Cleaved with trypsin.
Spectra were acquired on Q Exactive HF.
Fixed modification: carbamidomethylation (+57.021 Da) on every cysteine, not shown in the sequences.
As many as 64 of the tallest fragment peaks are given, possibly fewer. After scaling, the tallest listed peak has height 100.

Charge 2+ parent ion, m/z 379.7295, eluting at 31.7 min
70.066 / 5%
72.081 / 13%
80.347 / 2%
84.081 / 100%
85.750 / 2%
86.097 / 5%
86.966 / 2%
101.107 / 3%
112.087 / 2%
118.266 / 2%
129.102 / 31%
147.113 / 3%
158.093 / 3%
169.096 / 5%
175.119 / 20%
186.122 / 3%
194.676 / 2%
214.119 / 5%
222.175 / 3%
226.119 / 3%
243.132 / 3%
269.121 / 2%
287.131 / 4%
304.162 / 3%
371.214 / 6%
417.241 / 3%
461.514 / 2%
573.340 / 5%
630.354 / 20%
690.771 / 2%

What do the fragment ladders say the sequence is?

Converting the precursor at m/z 379.7295 (2+) to neutral mass gives 757.444 Da.

y series, C-terminal end first, starting from the mass of water plus a proton (19.018):
y1 175.119: +156.101 = R
y2 304.162: +129.043 = E
y3 417.241: +113.079 = L/I
y 573.340: +156.099 = perhaps R, or G + V (order unknown)
y 630.354: +57.014 = G
Subtracting the last y ion from MH+: 128.10 = K

From these steps alone: KG(156.099 Da)LER. I and L are not distinguished.

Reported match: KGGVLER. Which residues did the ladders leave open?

GV accounts for the 156.099 gap (calc. 156.090).
Whole peptide: calculated 757.445 Da, measured 757.444.

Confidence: confident, 99%
Assigned peaks:
72.081  imm V
84.081  imm K-NH3
86.097  imm L/I
101.107  a1
112.087  imm R-NH3
158.093  y1-NH3
169.096  b2-NH3
175.119  y1
186.122  b2
214.119  internal GGV
226.119  b3-NH3
287.131  y2-NH3
304.162  y2
371.214  parent-NH3^2
417.241  y3
573.340  y5
630.354  y6